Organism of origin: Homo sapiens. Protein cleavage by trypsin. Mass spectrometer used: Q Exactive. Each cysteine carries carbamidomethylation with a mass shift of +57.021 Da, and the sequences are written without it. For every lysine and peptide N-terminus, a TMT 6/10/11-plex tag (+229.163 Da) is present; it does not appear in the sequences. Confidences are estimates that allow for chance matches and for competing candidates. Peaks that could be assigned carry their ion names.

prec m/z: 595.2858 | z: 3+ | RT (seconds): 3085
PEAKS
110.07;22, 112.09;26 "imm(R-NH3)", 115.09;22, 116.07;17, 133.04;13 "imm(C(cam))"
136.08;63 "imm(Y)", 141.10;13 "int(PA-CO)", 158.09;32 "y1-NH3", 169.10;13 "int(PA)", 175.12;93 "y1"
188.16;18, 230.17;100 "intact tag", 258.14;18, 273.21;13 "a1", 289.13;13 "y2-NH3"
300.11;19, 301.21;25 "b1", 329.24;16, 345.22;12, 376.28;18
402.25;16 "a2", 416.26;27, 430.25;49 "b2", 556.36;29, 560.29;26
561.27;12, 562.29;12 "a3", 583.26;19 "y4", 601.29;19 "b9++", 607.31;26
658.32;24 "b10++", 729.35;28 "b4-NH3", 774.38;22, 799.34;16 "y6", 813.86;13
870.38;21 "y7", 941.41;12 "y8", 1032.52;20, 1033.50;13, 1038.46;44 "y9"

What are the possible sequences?
AECRPAASENYMR [99%]

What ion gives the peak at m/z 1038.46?
That peak, m/z 1038.46, is y9: the last 9 residues (PAASENYMR), charge 1+.